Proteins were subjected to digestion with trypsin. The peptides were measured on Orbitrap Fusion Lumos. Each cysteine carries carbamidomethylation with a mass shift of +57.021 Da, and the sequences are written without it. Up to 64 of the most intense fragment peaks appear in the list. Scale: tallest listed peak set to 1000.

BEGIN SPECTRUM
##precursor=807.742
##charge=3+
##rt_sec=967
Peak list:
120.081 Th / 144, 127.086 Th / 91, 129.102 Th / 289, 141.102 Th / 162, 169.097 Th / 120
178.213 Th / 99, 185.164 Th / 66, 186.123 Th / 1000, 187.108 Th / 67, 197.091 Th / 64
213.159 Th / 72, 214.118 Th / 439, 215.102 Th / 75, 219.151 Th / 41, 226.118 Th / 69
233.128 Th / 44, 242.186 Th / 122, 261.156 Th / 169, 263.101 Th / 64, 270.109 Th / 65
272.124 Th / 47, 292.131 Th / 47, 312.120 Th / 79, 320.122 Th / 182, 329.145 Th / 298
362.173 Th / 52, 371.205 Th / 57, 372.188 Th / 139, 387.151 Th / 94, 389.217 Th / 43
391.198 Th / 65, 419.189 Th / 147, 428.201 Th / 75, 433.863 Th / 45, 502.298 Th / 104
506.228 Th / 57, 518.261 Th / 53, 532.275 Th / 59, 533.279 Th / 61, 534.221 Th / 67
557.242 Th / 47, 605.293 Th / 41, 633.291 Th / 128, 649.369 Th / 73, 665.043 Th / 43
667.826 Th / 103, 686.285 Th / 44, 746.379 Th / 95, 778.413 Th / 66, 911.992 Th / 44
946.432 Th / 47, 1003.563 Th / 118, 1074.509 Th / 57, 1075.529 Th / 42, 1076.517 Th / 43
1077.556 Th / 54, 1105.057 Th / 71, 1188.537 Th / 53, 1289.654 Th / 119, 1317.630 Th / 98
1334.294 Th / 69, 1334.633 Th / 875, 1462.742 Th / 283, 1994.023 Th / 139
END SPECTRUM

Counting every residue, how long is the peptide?
Peptide length = 21 residues.

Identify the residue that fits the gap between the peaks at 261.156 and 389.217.
A gap of 128.061 fits glutamine (Q), residue mass 128.059.

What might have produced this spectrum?
NVDVGDFVLKPCGLEEFLQNK (99%)

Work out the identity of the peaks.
{"120.081": "Imm-F", "129.102": "y(1)-H2O", "185.164": "int VL-CO", "186.123": "a(2)", "187.108": "int VD-CO", "197.091": "b(2)-NH3", "213.159": "int VL", "214.118": "b(2)", "215.102": "int VD", "242.186": "int LK", "261.156": "y(2)", "263.101": "int DF", "272.124": "int DVG", "312.120": "b(3)-NH3", "320.122": "int GDF", "329.145": "b(3)", "362.173": "int DFV", "371.205": "y(3)-H2O", "372.188": "y(3)-NH3", "387.151": "int DVGD", "389.217": "y(3)", "502.298": "y(4)", "518.261": "int EFLQ", "557.242": "int PCGLE", "649.369": "y(5)", "667.826": "y(11)++", "686.285": "int PCGLEE", "778.413": "y(6)", "1077.556": "y(9)", "1317.630": "y(11)-NH3", "1334.633": "y(11)", "1462.742": "y(12)", "1994.023": "y(17)"}

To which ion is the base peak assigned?
m/z 186.123, ion a(2), the first 2 residues (NV), charge 1+, minus CO.

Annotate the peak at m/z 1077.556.
m/z 1077.556 corresponds to y(9), i.e. the last 9 residues (GLEEFLQNK), charge 1+.

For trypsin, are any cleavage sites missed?
There are none.

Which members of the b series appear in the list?
b2 and b3.